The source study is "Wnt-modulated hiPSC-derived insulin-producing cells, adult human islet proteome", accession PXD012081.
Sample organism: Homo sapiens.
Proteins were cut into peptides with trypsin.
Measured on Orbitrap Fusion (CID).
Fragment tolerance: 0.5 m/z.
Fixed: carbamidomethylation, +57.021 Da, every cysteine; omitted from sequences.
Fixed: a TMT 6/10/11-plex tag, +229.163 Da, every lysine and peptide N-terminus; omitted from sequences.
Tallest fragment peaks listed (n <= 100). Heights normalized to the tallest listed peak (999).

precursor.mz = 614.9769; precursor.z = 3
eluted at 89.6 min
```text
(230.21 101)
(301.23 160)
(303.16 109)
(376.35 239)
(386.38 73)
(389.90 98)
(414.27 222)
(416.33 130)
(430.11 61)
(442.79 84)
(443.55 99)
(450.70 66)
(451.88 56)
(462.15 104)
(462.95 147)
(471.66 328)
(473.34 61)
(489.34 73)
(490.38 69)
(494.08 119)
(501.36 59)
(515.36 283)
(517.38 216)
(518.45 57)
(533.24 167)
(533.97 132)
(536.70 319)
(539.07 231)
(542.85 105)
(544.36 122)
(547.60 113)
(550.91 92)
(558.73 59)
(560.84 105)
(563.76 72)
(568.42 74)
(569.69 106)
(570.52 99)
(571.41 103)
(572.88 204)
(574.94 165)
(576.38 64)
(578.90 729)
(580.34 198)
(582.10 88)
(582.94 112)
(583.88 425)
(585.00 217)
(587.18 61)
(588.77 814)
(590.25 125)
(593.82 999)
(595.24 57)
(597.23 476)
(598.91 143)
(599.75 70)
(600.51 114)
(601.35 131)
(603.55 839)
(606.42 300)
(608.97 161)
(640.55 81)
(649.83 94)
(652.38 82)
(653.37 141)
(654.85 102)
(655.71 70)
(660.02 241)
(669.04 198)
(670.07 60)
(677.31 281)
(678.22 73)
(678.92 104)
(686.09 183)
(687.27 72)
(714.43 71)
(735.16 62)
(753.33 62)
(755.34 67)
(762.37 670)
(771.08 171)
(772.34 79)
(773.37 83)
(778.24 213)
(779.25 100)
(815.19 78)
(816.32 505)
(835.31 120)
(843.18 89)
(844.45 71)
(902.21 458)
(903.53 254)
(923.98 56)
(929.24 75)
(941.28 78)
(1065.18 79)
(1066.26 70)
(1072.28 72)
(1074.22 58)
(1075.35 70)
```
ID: LLDDSEYTCTIQR (near certain)
Elemental formula: C75[13C]4H128N19[15N]O28S; Mass error: +3.1 ppm; Matched intensity: 20%; Backbone bonds with an ion: 8 of 12; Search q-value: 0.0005; Protein match: FERM domain-containing protein 5 (FRMD5, Q7Z6J6); Position in protein: 23-35; Organism: Homo sapiens; Measured neutral mass: 1841.909 Da
Assignments: 303.16 y2+; 416.33 y3+; 517.38 y4+; 677.31 y5+; 778.24 y6+; 389.90 y6++; 941.28 y7+; 471.66 y7++; 571.41 b3+; 773.37 b5+; 902.21 b6+; 533.24 b7++; 583.88 b8++; 714.43 b10++; 771.08 b11++; 755.34 b5-H2O+; 608.97 p-H2O+++; 518.45 y4+ isotope; 678.22 y5+ isotope; 779.25 y6+ isotope